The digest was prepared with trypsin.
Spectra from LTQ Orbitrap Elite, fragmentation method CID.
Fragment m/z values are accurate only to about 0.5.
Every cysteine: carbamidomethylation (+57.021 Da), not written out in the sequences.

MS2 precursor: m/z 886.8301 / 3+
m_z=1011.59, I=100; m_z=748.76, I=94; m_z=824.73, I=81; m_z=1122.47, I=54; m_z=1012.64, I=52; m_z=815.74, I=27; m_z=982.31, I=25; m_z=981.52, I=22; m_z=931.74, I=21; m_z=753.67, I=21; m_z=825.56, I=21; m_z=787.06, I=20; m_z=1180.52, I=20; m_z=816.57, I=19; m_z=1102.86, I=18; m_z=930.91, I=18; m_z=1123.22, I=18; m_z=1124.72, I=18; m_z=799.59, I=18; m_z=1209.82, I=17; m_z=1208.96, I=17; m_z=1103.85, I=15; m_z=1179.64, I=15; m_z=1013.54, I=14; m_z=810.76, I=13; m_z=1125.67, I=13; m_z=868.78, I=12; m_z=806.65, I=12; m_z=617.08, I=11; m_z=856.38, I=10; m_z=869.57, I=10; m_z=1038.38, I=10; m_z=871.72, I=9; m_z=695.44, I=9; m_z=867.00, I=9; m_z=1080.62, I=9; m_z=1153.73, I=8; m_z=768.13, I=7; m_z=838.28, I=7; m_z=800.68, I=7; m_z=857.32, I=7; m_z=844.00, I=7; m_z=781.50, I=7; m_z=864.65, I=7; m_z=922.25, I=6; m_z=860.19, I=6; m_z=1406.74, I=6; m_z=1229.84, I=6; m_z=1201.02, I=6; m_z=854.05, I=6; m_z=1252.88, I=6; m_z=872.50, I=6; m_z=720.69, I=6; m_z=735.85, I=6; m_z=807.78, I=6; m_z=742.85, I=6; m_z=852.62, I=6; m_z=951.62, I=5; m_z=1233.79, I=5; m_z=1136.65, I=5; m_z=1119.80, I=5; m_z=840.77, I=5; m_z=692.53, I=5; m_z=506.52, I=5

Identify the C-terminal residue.
Arginine, i.e. R.

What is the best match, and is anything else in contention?
WNDPAITKLNPGVKLPDQNIAVVR
ID confidence: almost certain, 99%

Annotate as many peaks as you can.
ion	m/z
y21(3+)	748.76
y14(2+)	753.67
b14(2+)	768.13
y22(3+)	787.06
y7	799.59
y7+i	800.68
y15(2+)	810.76
b15-H2O(2+)	815.74
b15(2+)	824.73
y16(2+)	867.00
b17(2+) or y17(2+)	930.91
y18(2+)	981.52
y9	1011.59
y9+i	1012.64
y19(2+)	1038.38
y21(2+)	1122.47
y10	1124.72
y10+i	1125.67
b10-NH3	1136.65
b10	1153.73
y22(2+)	1179.64
y11	1252.88
b13	1406.74

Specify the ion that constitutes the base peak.
That peak, m/z 1011.59, is y9: the last 9 residues (PDQNIAVVR), charge 1+.